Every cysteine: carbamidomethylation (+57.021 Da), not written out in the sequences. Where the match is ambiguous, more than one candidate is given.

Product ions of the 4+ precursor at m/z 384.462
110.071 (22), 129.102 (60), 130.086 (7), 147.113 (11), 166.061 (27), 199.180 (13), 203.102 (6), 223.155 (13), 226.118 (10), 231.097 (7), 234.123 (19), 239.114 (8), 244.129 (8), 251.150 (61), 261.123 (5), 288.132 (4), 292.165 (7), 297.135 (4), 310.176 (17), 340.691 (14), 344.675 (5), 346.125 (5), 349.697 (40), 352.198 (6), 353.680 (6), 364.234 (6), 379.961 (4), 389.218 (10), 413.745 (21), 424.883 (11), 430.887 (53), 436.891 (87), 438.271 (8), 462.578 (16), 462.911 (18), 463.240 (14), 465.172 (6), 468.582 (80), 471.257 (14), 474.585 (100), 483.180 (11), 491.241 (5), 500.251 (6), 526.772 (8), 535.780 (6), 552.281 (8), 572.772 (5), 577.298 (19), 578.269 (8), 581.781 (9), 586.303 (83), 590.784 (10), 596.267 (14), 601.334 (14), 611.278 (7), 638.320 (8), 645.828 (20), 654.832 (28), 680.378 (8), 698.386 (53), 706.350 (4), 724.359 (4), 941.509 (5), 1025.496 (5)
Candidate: IIHTEDKPYKYK (99%)
Chemical formula: C72H111N17O20
Calculated monoisotopic mass: 1533.8191 Da
Share of listed intensity explained: 68%
Backbone bonds with an ion: 11 of 11
Order not fixed by the main ion series: none
Peak labels:
474.585 → y11+++
436.891 → y10+++
586.303 → y9++
251.150 → IH internal
129.102 → y1-H2O
698.386 → y5
349.697 → y5++
654.832 → y10++
110.071 → Imm-H
413.745 → y6++
645.828 → y10-H2O++
577.298 → y9-H2O++
310.176 → y2
601.334 → y4
471.257 → y7++
199.180 → a2
223.155 → IH-CO internal
483.180 → HTED internal
147.113 → y1
389.218 → KPY internal
244.129 → DK internal
239.114 → HT internal
552.281 → PYKY internal
438.271 → y3
526.772 → y8-H2O++
130.086 → y1-NH3
292.165 → y2-H2O
231.097 → TE internal
535.780 → y8++
364.234 → b3
203.102 → TE-CO internal
352.198 → IHT internal
346.125 → TED internal
261.123 → PY internal
941.509 → y7
379.961 → p-H2O++++

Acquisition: Conditions of this sample: run type: standard. Fragmentation | HCD. No biological sample was used; the peptides were synthesised.